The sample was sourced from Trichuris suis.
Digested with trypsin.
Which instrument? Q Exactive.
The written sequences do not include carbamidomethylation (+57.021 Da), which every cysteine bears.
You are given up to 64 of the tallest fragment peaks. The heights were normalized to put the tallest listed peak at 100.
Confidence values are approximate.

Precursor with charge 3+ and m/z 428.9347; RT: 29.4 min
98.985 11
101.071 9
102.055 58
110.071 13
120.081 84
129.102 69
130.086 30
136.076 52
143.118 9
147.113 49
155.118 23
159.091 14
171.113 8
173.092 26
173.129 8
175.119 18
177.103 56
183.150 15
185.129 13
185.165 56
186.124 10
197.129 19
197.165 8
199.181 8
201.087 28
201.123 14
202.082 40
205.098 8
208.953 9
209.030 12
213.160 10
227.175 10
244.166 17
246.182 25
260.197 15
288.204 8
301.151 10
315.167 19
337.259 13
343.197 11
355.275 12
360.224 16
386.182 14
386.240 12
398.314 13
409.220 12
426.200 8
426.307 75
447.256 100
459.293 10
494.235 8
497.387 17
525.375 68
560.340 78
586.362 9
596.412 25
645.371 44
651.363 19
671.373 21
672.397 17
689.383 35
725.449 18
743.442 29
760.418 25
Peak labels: y1+ +K = 147.113, y2+ +V = 246.182, y3+ +N = 360.224, y4+ +S = 447.256, y5+ +L = 560.340, y6+ +E = 689.383, y7+ +A = 760.418, b4+ = 426.307, b5+ +V = 525.375, b6+ +A = 596.412, b7+ +E = 725.449, y1-H2O+ = 129.102, y1-NH3+ = 130.086, y3-NH3+ = 343.197, y6-H2O+ = 671.373, b3-H2O+ = 337.259, a4+ = 398.314, internal SNV = 301.151, internal LSN = 315.167, imm(E) = 102.055
Proposed sequence: KLLAVAELSNVK
Confidence: 99%
Could also be: none
Chemical formula: C58H105N15O17
Share of listed intensity explained: 47%
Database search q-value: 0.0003
Protein: eEF-1B gamma (M513_09220, A0A085LY45)
Residues: 18-29
Species: Trichuris suis
Order not shown by the fragments: K1-A4